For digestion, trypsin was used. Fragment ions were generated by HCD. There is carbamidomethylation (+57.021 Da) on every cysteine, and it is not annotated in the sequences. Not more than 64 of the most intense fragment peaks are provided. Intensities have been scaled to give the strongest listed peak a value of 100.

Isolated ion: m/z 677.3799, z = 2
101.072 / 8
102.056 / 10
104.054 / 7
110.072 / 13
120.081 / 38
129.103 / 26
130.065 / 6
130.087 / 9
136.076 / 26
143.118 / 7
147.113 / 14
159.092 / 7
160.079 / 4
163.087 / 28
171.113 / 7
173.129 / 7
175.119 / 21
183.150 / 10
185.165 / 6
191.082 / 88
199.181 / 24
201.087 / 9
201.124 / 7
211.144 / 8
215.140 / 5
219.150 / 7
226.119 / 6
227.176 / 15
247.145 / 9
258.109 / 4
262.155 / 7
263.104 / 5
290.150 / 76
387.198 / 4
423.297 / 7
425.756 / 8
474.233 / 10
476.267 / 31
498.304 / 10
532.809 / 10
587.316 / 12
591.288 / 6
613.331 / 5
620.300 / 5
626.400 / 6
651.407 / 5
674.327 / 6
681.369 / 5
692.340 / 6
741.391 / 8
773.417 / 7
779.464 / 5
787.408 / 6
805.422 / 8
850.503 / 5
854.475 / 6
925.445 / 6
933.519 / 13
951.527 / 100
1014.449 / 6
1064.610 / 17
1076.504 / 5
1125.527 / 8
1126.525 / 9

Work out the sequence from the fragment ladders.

With a charge of 2+, the precursor at m/z 677.3799 amounts to 1352.745 Da as a neutral molecule.

y series | from C-terminus | start H2O + H+ (19.018):
y1 147.113: +128.095 = K
y(n) 498.304: +351.191 = an open gap
y(n) 613.331: +115.027 = D
y(n) 741.391: +128.060 = Q
y(n) 854.475: +113.084 = L/I
y(n) 951.527: +97.052 = P
y(n) 1064.610: +113.083 = L/I
Subtract the last y ion from the whole peptide (MH+): 289.14 = an open gap

Here is the b series, read from the N-terminus and starting from a proton (1.007):
b1 191.082: +190.075 = F with the terminal +43.01
b2 290.150: +99.068 = V

Result: (+43.01)-FVLPLQD(351.191 Da)K, incomplete where a mass is shown. I and L are not distinguished.

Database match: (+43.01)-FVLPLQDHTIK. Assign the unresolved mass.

Gap 351.191 -> HTI (351.191)
Calculated mass 1352.745 Da; observed 1352.745 Da.

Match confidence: very strong, 99%
Marked peaks: [(147.113, "y1"), (498.304, "y4"), (613.331, "y5"), (741.391, "y6"), (854.475, "y7"), (951.527, "y8"), (476.267, "y8 2+"), (1064.610, "y9"), (532.809, "y9 2+"), (191.082, "b1"), (290.150, "b2"), (129.103, "y1-H2O"), (130.087, "y1-NH3"), (933.519, "y8-H2O"), (163.087, "a1"), (262.155, "a2"), (183.150, "internal LP-CO"), (211.144, "internal LP"), (215.140, "internal TI"), (423.297, "internal VLPL"), (591.288, "internal PLQDH"), (692.340, "internal PLQDHT"), (101.072, "Q immonium"), (110.072, "H immonium"), (120.081, "F immonium")]